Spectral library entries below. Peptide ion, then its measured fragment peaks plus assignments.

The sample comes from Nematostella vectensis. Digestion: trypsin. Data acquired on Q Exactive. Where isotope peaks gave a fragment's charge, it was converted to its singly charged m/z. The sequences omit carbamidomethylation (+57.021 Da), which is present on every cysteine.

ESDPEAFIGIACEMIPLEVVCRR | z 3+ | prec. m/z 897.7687
199.107 (3.5) int. PE-28
217.082 (14.3) b2
227.102 (12.9) int. PE
298.139 (13.1) int. PEA
316.150 (15.6)
324.169 (5.2)
429.234 (3.7)
445.209 (3.9) int. PEAF
540.194 (5.7) b5-18
611.231 (5.8) b6-18
631.377 (7.5)
744.460 (6.7)
776.308 (3.6) b7
787.410 (3.9)
815.497 (11.3)
946.542 (16.4)
965.487 (5.2)
1011.540 (5.6) y8-17
1022.506 (11.3)
1028.568 (3.3) y8
1109.598 (25.1)
1135.597 (3.7)
1180.605 (13.6) y20(2+)
1237.659 (27.8)
1347.708 (4.8)
1348.671 (3.4)
1365.706 (11.0)
1431.747 (5.5)
1478.796 (5.8)
1499.791 (3.3)
1561.767 (8.2) y12
1632.795 (24.4) y13
1745.892 (11.9) y14
1802.904 (100.0) y15
1915.986 (64.9) y16
2063.053 (65.2) y17
2134.091 (45.1) y18
2263.136 (13.4) y19
2360.182 (30.1) y20
2689.388 (5.2)
Probability: 99%